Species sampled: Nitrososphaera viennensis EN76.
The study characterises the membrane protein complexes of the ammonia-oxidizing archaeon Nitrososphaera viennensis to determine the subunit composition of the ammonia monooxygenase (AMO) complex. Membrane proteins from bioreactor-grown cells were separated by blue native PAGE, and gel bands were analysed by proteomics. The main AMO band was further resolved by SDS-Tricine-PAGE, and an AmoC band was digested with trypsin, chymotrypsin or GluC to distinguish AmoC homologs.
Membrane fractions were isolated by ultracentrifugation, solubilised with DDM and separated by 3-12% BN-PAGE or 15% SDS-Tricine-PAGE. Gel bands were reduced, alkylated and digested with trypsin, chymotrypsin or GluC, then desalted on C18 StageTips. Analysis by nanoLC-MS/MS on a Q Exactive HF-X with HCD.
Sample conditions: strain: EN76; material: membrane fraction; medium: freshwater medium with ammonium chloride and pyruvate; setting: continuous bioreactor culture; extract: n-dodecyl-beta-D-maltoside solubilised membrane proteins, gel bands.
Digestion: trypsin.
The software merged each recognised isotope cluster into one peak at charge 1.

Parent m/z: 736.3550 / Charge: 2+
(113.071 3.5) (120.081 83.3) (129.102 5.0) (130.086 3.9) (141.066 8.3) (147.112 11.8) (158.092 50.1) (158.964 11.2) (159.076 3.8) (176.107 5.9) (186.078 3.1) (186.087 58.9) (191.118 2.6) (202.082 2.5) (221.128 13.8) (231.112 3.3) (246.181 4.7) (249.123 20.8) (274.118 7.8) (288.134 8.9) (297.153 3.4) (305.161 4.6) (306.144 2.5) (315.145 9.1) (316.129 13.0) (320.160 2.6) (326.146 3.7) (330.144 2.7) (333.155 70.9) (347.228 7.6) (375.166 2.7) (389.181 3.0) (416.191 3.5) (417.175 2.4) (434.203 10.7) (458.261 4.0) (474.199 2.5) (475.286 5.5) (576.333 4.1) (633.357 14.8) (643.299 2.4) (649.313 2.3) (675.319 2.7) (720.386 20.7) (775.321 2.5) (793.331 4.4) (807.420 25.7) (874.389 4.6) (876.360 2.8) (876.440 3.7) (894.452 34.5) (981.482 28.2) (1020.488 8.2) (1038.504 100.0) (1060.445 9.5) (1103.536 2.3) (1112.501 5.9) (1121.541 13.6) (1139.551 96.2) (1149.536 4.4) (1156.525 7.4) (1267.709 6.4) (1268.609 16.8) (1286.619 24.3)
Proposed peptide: NAFTGSSSSGTQTVK (prob. 99%)
Elemental formula: C60H98N18O25 | Error: +0.3 ppm | Intensity explained: 88% | Bond coverage: 13 of 14 | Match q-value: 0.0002 | Species: Nitrososphaera viennensis | Residues the ladder does not order: N1-A2
Ions assigned:
120.081	imm(F)
129.102	y1-H2O
130.086	y1-NH3
141.066	int(TG-H2O)
147.112	y1
158.092	a2
159.076	int(TG)
186.087	b2
221.128	int(FT-CO)
231.112	int(FT-H2O)
246.181	y2
249.123	int(FT)
288.134	int(FTG-H2O)
305.161	a3
306.144	int(FTG)
315.145	b3-H2O
316.129	b3-NH3
320.160	int(AFT)
333.155	b3
347.228	y3
416.191	b4-H2O
417.175	b4-NH3
434.203	b4
458.261	y4-NH3
474.199	b5-NH3
475.286	y4
576.333	y5
633.357	y6
720.386	y7
807.420	y8
876.440	y9-H2O
894.452	y9
981.482	y10
1020.488	y11-H2O
1038.504	y11
1121.541	y12-H2O
1139.551	y12
1268.609	y13-H2O
1286.619	y13